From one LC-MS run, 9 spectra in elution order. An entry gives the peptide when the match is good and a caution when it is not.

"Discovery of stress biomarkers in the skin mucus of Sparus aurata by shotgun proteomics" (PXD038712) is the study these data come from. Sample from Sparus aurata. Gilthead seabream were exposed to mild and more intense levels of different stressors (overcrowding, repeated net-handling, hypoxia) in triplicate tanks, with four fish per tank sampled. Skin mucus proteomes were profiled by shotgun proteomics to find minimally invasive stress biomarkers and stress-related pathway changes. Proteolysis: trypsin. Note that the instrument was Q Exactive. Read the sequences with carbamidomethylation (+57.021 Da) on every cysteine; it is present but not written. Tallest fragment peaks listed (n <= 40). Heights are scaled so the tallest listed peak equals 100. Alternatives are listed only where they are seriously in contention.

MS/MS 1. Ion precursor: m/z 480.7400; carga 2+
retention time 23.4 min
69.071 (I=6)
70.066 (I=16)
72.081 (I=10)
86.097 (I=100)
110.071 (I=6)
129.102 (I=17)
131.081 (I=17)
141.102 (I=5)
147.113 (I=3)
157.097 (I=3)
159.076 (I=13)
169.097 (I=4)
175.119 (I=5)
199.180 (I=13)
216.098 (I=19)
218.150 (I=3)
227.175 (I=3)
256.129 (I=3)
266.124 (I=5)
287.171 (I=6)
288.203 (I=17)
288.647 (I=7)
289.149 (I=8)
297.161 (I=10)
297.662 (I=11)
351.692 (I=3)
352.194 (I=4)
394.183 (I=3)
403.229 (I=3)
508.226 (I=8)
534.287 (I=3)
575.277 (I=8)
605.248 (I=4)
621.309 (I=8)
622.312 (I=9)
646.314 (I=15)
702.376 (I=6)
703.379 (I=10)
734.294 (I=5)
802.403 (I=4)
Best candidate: SAGVAGDDLR
P(correct): 99%
Labelled peaks: 72.081 [imm. V]; 86.097 [imm. L/I]; 129.102 [internal GV-CO]; 131.081 [a2]; 157.097 [internal GV]; 159.076 [b2]; 175.119 [y1]; 216.098 [b3]; 288.203 [y2]; 403.229 [y3]; 575.277 [y5]; 646.314 [y6]; 802.403 [y8]

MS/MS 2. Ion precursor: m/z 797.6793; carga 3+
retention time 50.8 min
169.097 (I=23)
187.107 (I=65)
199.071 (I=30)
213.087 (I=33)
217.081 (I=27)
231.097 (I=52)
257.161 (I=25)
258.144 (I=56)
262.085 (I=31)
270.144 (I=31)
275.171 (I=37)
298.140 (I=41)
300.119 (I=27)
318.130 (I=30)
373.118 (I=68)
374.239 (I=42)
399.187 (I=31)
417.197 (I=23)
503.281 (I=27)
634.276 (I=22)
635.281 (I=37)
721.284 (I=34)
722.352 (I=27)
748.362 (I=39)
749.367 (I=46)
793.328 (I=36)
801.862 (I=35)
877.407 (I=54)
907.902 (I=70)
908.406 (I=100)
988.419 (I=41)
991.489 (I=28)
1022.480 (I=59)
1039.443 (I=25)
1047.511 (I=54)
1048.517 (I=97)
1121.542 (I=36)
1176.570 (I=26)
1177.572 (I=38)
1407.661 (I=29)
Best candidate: VSETCPDCPSHVAFDN(+0.98)AEVQK
P(correct): 75%
Labelled peaks: 169.097 [b2-H2O]; 187.107 [b2]; 257.161 [y2-H2O]; 258.144 [y2-NH3]; 275.171 [y2]; 298.140 [b3-H2O]; 300.119 [internal SET-H2O]; 318.130 [internal SET]; 373.118 [internal CPD]; 374.239 [y3]; 399.187 [b4-H2O]; 417.197 [b4]; 503.281 [y4]; 801.862 [y14++]; 907.902 [y16++]; 908.406 [y16++ isotope]; 1022.480 [y9]; 1121.542 [y10]

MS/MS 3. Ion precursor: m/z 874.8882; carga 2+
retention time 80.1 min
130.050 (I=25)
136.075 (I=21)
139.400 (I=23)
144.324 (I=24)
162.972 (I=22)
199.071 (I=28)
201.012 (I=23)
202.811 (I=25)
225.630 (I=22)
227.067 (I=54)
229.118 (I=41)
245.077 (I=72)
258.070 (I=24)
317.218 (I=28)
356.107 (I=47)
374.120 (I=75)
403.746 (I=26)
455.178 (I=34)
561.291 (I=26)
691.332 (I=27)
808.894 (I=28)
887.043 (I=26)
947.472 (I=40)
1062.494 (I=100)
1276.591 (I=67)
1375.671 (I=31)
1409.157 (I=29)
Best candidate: EDEVDVDGTVEEDLGK
P(correct): 90%
Labelled peaks: 227.067 [b2-H2O]; 229.118 [internal EV]; 245.077 [b2]; 317.218 [y3]; 356.107 [b3-H2O]; 374.120 [b3]; 455.178 [b4-H2O]; 561.291 [y5]; 947.472 [y9]; 1062.494 [y10]; 1276.591 [y12]; 1375.671 [y13]

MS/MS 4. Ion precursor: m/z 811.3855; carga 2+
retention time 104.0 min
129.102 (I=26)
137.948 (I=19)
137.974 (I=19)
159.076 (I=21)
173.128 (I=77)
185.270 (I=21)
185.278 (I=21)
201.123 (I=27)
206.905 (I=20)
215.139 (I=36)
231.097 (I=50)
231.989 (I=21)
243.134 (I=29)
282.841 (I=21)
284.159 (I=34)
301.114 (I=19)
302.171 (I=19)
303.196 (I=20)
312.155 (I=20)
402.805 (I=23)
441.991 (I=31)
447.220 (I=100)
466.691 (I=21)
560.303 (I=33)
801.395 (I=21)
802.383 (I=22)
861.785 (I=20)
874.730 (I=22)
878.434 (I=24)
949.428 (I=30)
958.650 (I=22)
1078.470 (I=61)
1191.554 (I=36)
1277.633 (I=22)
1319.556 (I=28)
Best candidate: SITELEEEMLN(+0.98)GQK
P(correct): 90%
Also possible: SITELEEEMLNGQ(+0.98)K (prob. 5%)
Labelled peaks (first sequence): 129.102 [y1-H2O]; 173.128 [a2]; 201.123 [b2]; 215.139 [internal IT]; 231.097 [internal TE]; 243.134 [internal EL]; 284.159 [b3-H2O]; 301.114 [internal N(+0.98)GQ]; 302.171 [b3]; 447.220 [y4]; 560.303 [y5]; 802.383 [b7]; 949.428 [y8]; 1078.470 [y9]; 1191.554 [y10]

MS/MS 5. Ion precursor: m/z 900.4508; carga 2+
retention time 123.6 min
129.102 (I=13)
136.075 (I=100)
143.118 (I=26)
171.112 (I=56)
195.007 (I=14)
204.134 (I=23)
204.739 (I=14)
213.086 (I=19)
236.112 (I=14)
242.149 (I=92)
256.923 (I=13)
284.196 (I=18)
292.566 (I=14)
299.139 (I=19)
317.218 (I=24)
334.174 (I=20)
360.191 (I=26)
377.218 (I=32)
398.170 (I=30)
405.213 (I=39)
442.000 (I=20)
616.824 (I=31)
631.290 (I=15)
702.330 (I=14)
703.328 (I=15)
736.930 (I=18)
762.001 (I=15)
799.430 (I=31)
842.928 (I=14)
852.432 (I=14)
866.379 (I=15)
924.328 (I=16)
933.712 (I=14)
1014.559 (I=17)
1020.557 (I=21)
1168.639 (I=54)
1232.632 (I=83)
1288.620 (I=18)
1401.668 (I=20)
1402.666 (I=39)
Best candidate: AVAYYPDMVNM(+15.99)IVLGK
P(correct): 50%
Also possible: AVAYYPDM(+15.99)VNMIVLGK (prob. 30%)
Labelled peaks (first sequence): 129.102 [y1-H2O]; 136.075 [imm. Y]; 143.118 [a2]; 171.112 [b2]; 204.134 [y2]; 213.086 [internal PD]; 242.149 [b3]; 317.218 [y3]; 334.174 [internal VAY]; 377.218 [a4]; 398.170 [internal AYY]; 405.213 [b4]; 616.824 [y11++]; 1020.557 [y9]; 1168.639 [y11-CH4SO]; 1232.632 [y11]

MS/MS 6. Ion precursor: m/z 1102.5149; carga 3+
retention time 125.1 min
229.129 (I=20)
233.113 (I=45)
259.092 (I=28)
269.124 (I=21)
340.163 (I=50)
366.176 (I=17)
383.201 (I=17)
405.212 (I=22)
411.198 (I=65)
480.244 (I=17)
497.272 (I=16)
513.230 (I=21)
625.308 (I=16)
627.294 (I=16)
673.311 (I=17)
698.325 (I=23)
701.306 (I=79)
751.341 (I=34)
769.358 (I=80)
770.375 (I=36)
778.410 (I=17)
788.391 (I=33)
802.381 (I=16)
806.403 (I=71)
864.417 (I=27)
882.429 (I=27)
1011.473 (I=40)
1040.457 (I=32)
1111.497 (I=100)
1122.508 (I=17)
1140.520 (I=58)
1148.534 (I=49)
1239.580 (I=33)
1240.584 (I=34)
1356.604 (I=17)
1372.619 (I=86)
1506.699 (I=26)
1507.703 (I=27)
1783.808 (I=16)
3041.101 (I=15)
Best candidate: LYQSTGGVPGGMPGGFP(+15.99)GGGAAPGGGASSGPTIEEVD at M+1
P(correct): 55%
Labelled peaks: 233.113 [y2]; 269.124 [internal PGGG]; 340.163 [internal PGGGA]; 405.212 [b3]; 778.410 [a8]; 788.391 [b8-H2O]; 802.381 [y7]; 806.403 [b8]; 1148.534 [b12]; 1372.619 [y15]; 1506.699 [b16]; 1507.703 [b16 isotope]

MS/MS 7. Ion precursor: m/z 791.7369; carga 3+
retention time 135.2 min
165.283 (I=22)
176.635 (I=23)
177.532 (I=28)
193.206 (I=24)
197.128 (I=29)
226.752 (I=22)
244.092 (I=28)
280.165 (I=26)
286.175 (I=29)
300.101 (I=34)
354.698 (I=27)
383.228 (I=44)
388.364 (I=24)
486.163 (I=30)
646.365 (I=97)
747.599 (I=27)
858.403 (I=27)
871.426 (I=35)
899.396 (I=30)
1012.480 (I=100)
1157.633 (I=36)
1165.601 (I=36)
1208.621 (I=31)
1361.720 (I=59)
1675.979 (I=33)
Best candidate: HN(+0.98)GAQNLYIPVTMSSIPVFQR
P(correct): 50%
Also possible: HNGAQN(+0.98)LYIPVTMSSIPVFQR (prob. 5%)
Labelled peaks (first sequence): 244.092 [internal N(+0.98)GA]; 646.365 [y5]; 899.396 [b8]; 1012.480 [b9]; 1165.601 [y10]; 1361.720 [y12]

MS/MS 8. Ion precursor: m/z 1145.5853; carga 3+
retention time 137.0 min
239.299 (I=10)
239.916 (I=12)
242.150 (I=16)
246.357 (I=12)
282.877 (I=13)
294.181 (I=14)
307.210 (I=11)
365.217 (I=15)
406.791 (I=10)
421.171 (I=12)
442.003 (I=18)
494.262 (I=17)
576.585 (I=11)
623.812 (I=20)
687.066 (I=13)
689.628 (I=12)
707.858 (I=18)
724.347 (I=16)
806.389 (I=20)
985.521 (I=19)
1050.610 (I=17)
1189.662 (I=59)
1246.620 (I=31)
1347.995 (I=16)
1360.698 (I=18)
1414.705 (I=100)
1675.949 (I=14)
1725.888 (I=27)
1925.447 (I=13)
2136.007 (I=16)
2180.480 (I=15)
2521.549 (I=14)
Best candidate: QLLETAIDTPPVAETEPTLPAPETLGAQFNNR at M+1
P(correct): 60%
Labelled peaks: 242.150 [b2]; 294.181 [internal PPV]; 365.217 [internal PPVA]; 494.262 [internal PPVAE]; 623.812 [y11++]; 707.858 [y13++]; 806.389 [y7]; 985.521 [b9]; 1246.620 [y11]; 1414.705 [y13]; 1725.888 [y16]

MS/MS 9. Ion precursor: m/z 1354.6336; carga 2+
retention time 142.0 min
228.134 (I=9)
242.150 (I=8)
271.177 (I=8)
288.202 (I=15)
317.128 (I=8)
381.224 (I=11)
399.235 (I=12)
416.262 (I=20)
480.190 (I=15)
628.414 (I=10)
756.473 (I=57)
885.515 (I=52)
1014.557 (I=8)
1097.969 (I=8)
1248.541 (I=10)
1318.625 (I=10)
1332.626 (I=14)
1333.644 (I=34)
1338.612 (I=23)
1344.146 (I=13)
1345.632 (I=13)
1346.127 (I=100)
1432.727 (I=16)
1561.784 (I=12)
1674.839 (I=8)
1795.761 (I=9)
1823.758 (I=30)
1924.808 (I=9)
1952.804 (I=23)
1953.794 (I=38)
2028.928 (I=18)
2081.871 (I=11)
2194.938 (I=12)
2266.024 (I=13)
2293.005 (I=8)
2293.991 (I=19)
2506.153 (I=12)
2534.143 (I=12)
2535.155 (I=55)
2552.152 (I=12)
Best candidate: no confident match